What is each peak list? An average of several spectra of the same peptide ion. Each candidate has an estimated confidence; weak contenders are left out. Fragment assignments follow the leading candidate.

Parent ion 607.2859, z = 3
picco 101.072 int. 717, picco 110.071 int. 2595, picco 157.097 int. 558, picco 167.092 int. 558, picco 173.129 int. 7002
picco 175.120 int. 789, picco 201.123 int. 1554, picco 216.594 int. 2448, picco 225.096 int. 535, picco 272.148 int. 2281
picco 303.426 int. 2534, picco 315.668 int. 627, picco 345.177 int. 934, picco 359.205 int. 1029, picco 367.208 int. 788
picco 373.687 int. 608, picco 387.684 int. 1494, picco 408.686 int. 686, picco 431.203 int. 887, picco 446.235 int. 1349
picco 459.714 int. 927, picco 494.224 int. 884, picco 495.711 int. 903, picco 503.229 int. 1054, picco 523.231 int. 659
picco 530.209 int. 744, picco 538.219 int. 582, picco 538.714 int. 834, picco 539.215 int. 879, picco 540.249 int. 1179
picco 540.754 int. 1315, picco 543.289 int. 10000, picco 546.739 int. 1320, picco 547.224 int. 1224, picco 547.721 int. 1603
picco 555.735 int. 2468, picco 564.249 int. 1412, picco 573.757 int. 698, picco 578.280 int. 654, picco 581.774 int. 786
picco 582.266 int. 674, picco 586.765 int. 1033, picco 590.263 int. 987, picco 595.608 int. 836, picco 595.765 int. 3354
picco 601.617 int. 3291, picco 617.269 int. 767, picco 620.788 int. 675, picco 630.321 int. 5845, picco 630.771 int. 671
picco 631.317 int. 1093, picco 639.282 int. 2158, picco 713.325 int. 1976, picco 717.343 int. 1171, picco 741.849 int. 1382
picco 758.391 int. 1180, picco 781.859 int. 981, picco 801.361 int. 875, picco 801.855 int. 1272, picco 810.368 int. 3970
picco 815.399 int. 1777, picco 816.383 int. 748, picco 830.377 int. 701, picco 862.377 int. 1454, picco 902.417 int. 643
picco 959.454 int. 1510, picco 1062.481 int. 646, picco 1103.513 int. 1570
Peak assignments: 175.120 is y1; 359.205 is y3; 446.235 is y4; 543.289 is y5; 272.148 is y5++; 630.321 is y6; 315.668 is y6++; 758.391 is y7; 815.399 is y8; 959.454 is y10; 1103.513 is y12; 620.788 is y13++; 713.325 is y15++; 781.859 is y16++; 810.368 is y17++; 578.280 is y18+++; 201.123 is b2; 717.343 is b7; 387.684 is b8++; 431.203 is b9++; 459.714 is b10++; 503.229 is b11++; 1062.481 is b12; 595.765 is b13++; 639.282 is b14++; 801.361 is y17-H2O++; 801.855 is y17-NH3++; 494.224 is b11-H2O++; 523.231 is b12-NH3++; 586.765 is b13-H2O++; 630.771 is b14-NH3++; 173.129 is a2; 601.617 is precursor-NH3+++; 101.072 is Q immonium; 110.071 is H immonium; 631.317 is y6 iso1
Match: SLGHGQHGSGSGQSPSPSR (firm, 99%)
Molecular formula: C72H114N28O28; Bonds covered: 16 of 18; Order not fixed by the main ion series: G5-Q6, P17-S18

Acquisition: The sample derives from Escherichia coli. Fragmented by HCD.